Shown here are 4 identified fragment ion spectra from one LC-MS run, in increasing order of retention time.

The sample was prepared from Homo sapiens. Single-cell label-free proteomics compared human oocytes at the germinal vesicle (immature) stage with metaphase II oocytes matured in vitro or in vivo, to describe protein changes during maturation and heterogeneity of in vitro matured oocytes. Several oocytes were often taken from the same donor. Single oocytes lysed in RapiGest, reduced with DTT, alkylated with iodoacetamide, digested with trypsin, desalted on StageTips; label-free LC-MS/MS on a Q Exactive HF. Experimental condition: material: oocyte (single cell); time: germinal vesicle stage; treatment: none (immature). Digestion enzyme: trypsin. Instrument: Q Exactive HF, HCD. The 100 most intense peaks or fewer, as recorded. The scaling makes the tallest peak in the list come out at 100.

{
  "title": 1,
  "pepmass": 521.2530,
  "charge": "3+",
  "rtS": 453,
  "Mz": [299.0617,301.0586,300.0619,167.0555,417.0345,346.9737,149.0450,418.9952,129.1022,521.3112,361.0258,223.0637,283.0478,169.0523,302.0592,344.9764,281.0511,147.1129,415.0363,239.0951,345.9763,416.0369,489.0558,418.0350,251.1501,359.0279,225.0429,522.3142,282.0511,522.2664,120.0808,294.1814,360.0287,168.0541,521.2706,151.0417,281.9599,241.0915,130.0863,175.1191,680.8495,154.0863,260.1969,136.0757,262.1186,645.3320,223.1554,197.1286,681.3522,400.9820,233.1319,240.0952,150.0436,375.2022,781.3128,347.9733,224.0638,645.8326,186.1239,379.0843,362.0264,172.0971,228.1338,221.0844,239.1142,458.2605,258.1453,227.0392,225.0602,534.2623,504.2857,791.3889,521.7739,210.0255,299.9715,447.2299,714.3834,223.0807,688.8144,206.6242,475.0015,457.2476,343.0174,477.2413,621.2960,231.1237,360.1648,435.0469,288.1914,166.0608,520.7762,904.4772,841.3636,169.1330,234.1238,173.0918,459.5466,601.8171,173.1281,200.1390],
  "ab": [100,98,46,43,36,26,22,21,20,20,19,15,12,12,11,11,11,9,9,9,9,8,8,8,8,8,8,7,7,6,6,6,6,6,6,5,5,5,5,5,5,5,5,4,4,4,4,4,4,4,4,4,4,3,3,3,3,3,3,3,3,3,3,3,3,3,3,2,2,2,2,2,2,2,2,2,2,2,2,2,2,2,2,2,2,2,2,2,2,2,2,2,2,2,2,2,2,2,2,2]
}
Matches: {"GKHDGSHEGTVYFK": 0.90}
Interpreted peaks: 147.1129 = y1 +K; 294.1814 = y2 +F; 457.2476 = y3 +Y; 714.3834 = y6 +GTV; 534.2623 = y9 2+ +SHE; 688.8144 = y12 2+ +HDG; 459.5466 = y12 3+; 186.1239 = b2 +GK; 360.1648 = b7 2+; 129.1022 = y1-H2O; 130.0863 = y1-NH3; 239.1142 = b5-H2O 2+; 120.0808 = imm. F; 136.0757 = imm. Y

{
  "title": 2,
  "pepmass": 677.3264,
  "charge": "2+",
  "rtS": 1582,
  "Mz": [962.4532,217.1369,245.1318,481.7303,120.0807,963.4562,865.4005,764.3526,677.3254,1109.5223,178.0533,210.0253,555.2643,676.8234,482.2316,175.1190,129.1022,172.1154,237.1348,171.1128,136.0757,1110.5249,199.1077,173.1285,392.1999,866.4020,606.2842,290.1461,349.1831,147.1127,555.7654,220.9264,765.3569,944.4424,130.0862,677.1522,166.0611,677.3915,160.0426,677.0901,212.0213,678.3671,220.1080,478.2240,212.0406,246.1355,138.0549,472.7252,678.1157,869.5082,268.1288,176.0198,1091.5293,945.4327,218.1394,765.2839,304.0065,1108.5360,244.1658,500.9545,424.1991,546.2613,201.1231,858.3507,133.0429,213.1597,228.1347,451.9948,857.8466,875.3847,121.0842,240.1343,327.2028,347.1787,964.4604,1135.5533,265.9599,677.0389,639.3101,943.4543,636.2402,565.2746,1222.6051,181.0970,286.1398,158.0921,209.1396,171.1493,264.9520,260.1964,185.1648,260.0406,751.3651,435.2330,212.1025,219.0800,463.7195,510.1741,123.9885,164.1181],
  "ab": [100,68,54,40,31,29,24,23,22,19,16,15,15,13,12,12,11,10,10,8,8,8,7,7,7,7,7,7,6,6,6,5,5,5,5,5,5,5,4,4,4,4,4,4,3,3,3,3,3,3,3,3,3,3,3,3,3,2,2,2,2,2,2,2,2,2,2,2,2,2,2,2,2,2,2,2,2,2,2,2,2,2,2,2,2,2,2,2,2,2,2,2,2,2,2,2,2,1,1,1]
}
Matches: {"MLFPTSAQESSR": 0.99}
Interpreted peaks: 175.1190 = y1 +R; 349.1831 = y3 +SS; 478.2240 = y4 +E; 606.2842 = y5 +Q; 764.3526 = y7 +SA; 865.4005 = y8 +T; 962.4532 = y9 +P; 481.7303 = y9 2+; 1109.5223 = y10 +F; 555.2643 = y10 2+; 1222.6051 = y11 +L; 245.1318 = b2 +ML; 392.1999 = b3 +F; 158.0921 = y1-NH3; 424.1991 = y8-H2O 2+; 944.4424 = y9-H2O; 945.4327 = y9-NH3; 472.7252 = y9-H2O 2+; 546.2613 = y10-H2O 2+; 217.1369 = a2; 677.3254 = precursor 2+; 171.1128 = internal PT-CO; 181.0970 = internal PT-H2O; 199.1077 = internal PT; 268.1288 = internal PTS-H2O; 286.1398 = internal PTS; 120.0807 = imm. F; 121.0842 = imm. F isotope; 218.1394 = a2 isotope; 246.1355 = b2 isotope; 482.2316 = y9 2+ isotope; 555.7654 = y10 2+ isotope; 765.3569 = y7 isotope; 866.4020 = y8 isotope; 963.4562 = y9 isotope; 964.4604 = y9 2nd isotope; 1110.5249 = y10 isotope

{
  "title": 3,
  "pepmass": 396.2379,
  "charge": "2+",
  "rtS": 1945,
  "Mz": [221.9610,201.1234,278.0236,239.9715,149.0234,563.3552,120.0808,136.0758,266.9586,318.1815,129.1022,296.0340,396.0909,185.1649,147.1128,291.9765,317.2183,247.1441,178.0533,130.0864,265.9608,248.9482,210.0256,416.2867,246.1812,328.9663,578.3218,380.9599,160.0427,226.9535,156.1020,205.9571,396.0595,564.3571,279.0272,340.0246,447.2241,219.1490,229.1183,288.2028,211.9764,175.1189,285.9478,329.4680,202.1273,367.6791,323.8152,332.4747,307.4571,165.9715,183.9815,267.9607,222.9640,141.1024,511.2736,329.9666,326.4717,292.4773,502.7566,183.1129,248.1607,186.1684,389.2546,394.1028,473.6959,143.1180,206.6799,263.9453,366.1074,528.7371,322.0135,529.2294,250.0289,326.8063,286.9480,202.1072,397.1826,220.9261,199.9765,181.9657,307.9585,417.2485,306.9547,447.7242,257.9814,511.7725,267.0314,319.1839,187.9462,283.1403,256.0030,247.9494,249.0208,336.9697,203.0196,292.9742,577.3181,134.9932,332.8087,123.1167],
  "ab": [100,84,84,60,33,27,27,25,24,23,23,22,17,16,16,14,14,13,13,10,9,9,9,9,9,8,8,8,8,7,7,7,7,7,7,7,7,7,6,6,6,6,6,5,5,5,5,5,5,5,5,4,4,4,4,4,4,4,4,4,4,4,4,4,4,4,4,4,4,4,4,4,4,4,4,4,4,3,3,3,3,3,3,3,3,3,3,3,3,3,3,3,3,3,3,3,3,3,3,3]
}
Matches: {"DIFVAVK": 0.98}
Interpreted peaks: 147.1128 = y1 +K; 246.1812 = y2 +V; 317.2183 = y3 +A; 416.2867 = y4 +V; 563.3552 = y5 +F; 229.1183 = b2 +DI; 129.1022 = y1-H2O; 130.0864 = y1-NH3; 201.1234 = a2; 318.1815 = internal FVA; 417.2485 = internal FVAV; 120.0808 = imm. F; 202.1273 = a2 isotope; 319.1839 = internal FVA isotope; 564.3571 = y5 isotope

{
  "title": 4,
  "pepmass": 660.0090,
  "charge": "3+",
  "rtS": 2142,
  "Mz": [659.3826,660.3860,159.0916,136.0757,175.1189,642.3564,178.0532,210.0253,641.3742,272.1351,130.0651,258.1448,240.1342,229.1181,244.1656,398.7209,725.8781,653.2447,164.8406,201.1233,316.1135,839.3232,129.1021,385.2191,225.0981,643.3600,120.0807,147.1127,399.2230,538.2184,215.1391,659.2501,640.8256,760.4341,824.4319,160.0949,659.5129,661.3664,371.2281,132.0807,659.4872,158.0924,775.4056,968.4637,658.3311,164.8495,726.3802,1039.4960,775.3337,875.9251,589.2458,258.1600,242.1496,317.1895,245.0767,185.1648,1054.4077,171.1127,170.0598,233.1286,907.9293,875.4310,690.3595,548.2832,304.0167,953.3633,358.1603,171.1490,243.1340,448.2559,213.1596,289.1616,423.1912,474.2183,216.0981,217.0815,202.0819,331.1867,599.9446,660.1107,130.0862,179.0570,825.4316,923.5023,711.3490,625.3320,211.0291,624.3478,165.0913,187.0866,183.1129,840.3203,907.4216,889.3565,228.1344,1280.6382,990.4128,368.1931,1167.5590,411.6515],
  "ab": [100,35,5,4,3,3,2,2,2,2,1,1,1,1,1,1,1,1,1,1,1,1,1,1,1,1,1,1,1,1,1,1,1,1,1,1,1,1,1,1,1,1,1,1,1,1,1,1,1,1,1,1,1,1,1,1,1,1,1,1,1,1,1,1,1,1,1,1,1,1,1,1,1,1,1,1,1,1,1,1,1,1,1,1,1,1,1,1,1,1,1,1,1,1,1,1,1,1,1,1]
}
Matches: {"IDEAVAVLQAHQAMEQPK": 0.90}
Interpreted peaks: 147.1127 = y1 +K; 244.1656 = y2 +P; 968.4637 = y8; 1039.4960 = y9 +A; 1167.5590 = y10 +Q; 1280.6382 = y11 +L; 640.8256 = y11 2+; 690.3595 = y12 2+ +V; 725.8781 = y13 2+ +A; 775.4056 = y14 2+ +V; 229.1181 = b2 +ID; 358.1603 = b3 +E; 129.1021 = y1-H2O; 130.0862 = y1-NH3; 201.1233 = a2; 726.3802 = y13 2+ isotope